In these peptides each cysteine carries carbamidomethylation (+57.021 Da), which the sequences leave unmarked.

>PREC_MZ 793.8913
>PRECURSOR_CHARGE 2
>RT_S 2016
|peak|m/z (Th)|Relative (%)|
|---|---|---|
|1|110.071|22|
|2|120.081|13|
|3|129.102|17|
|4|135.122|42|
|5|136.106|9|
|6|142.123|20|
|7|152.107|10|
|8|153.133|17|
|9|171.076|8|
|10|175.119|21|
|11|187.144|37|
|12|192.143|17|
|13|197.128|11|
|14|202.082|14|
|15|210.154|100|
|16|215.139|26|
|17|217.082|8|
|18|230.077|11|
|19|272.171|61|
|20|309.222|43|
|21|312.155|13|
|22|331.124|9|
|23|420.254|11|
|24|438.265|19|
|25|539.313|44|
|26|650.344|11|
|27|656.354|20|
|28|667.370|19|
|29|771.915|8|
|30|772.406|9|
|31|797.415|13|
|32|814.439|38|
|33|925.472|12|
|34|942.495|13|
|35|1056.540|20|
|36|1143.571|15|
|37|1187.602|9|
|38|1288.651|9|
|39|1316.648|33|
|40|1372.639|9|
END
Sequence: LTDNSNQFQTEVGK[Label:13C(6)]
Est. probability: 99%
Modified residues: a heavy SILAC label on K14 | Error: +0.1 ppm | Bonds covered: 11 of 13 | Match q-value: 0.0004 | From protein: Integrin beta-2 (Itgb2, P11835) | Protein's organism: Mus musculus | Measured neutral mass: 1585.768 Da
Peak annotations:
immonium F: 120.081
y1-18: 135.122
y1-17: 136.106
y1: 153.133
a2: 187.144
y2-18: 192.143
b2-18: 197.128
internal-NS: 202.082
y2: 210.154
b2: 215.139
internal-TD: 217.082
internal-DN: 230.077
y3: 309.222
b3-18: 312.155
internal-TDN: 331.124
y4-18: 420.254
y4: 438.265
y5: 539.313
y6-17: 650.344
y6: 667.370
y7-17: 797.415
y7: 814.439
y8-17: 925.472
y8: 942.495
y9: 1056.540
y10: 1143.571
y12: 1372.639

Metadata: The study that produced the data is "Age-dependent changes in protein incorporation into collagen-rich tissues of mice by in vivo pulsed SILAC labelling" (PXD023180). Taxon: Mus musculus. Sample details: treatment: pulsed SILAC heavy lysine diet. Digestion enzyme: trypsin. Which fragmentation method? HCD.